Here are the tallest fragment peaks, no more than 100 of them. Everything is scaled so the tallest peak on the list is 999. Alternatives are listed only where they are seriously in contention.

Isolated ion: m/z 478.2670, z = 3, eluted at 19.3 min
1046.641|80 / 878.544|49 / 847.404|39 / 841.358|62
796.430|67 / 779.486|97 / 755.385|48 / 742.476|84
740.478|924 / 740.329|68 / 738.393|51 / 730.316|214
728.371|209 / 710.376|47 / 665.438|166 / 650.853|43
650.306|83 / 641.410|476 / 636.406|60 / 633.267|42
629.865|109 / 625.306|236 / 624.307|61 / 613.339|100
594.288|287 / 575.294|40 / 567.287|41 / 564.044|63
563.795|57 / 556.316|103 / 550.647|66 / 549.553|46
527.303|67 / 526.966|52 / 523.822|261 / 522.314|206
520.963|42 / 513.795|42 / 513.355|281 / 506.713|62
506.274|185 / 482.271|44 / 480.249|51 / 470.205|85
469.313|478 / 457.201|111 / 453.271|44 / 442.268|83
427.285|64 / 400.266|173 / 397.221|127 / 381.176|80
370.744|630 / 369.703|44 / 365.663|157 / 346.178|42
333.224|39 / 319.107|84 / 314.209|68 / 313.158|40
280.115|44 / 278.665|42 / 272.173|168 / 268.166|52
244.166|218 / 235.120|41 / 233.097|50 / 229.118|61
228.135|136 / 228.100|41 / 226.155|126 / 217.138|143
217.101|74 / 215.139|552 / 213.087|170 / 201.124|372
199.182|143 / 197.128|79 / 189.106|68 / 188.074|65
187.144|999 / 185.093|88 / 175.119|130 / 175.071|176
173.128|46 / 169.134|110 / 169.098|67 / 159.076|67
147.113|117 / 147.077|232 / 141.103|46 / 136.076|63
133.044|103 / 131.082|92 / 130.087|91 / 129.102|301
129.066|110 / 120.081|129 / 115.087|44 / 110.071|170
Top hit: SSPDPAVNPVPKPK
How sure: 0.99
Runners-up: none
Calculated monoisotopic mass: 1431.7722 Da
Mass error: +4.9 ppm
Share of listed intensity explained: 19%
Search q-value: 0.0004
Protein's organism: Mus musculus
Observed mass: 1431.779 Da
Ions assigned:
469.313	y4
129.102	y1-H2O
523.822	y10(2+)
147.077	a2
244.166	y2
175.071	b2
665.438	y6
226.155	y2-H2O
147.113	y1
629.865	y12(2+)
779.486	y7
130.087	y1-NH3
1046.641	y10
878.544	y8
847.404	b9-H2O
333.224	y6(2+)
Likely co-fragmented peptide: TIVQLKPR, charge 2, m/z 477.81; its peaks: y1 175.119, b2 215.139, y2 272.173, b3 314.209, y3 400.266, b4 442.268, y4 513.355, y5 641.410, y6 740.478

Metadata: This one is from Mus musculus. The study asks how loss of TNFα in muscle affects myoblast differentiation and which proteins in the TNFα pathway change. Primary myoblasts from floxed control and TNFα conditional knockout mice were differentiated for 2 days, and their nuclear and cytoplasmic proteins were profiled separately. Digestion of the proteins employed trypsin. The peptide ions were fragmented by HCD; the mass spectrometer was Orbitrap Exploris 480.